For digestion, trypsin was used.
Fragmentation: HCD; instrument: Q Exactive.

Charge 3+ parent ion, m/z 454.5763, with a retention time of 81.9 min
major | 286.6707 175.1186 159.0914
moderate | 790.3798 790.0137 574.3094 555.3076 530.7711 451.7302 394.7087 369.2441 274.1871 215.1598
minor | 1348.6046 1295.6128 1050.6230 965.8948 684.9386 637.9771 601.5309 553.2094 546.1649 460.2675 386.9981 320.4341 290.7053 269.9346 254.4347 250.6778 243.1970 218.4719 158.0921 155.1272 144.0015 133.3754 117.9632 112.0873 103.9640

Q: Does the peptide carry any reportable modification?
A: Yes, namely a TMT 6/10/11-plex tag on the N-terminus.

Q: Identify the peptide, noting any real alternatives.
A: (tmt)-RADTDNWVR
P(correct): 99%

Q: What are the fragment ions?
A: 112.0873 = imm R-NH3, 158.0921 = y1-NH3, 159.0914 = imm W, 175.1186 = y1, 274.1871 = y2, 286.6707 = b3 2+, 394.7087 = b5 2+, 451.7302 = b6 2+, 460.2675 = y3, 555.3076 = b3-NH3, 574.3094 = y4, 790.3798 = y6

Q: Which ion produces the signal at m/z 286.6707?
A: That's b3 2+ at m/z 286.6707, in other words the first 3 residues (RAD), charge 2+.

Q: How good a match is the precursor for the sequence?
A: We calculate m/z 454.5756, so the error is +1.5 ppm.

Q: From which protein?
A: Titin (Q28733), residues 1561 to 1569.

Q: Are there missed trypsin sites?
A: 1, located after R1.